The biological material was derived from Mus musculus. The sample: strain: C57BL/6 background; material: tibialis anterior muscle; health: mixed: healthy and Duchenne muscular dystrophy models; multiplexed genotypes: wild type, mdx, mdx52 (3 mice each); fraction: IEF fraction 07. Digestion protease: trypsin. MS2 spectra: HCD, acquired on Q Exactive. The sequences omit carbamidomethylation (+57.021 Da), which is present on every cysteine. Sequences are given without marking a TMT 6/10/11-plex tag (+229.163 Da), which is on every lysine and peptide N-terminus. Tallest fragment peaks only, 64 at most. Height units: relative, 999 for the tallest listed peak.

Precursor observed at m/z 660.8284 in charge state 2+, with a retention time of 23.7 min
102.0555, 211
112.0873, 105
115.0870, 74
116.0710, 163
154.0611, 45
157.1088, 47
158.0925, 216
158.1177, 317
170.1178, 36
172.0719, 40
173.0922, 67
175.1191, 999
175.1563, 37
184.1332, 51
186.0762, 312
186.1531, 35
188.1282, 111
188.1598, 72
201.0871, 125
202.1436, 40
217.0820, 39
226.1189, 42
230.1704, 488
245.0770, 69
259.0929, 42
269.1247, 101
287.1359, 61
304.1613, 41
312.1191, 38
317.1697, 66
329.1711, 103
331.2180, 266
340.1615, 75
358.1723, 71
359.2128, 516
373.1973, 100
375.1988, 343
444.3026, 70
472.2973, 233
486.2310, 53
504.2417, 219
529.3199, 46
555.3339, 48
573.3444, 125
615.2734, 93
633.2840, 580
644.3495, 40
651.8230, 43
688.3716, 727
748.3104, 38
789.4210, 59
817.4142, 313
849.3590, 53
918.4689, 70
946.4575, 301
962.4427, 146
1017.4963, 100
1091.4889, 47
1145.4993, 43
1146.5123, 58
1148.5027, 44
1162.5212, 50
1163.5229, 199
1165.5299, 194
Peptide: ELTDEEAER [confident, 99%]
Modifications: only the fixed ones
Calculated mass: 1319.6408 Da
Share of listed intensity explained: 72%
Protein: Nuclear migration protein nudC (Nudc, O35685)
Protein positions: 106-114
Neutral mass: 1319.642 Da
Order not shown by the fragments: none
Explained peaks: 175.1191 = y_1, 688.3716 = b_4, 633.2840 = y_5, 359.2128 = b_1, 230.1704 = intact tag, 375.1988 = y_3, 817.4142 = b_5, 946.4575 = b_6, 331.2180 = a_1, 472.2973 = b_2, 504.2417 = y_4, 158.0925 = y_1-NH3, 102.0555 = immonium E, 962.4427 = y_8, 201.0871 = internal EA, 573.3444 = b_3, 112.0873 = immonium R-NH3, 1017.4963 = b_7, 615.2734 = y_5-H2O, 358.1723 = y_3-NH3, 444.3026 = a_2, 245.0770 = internal DE, 173.0922 = internal EA-CO, 287.1359 = y_2-NH3, 789.4210 = a_5, 486.2310 = y_4-H2O, 849.3590 = y_7, 555.3339 = b_3-H2O, 157.1088 = y_1-H2O, 651.8230 = p-H2O(2+), 259.0929 = internal EE, 304.1613 = y_2, 217.0820 = internal TD, 748.3104 = y_6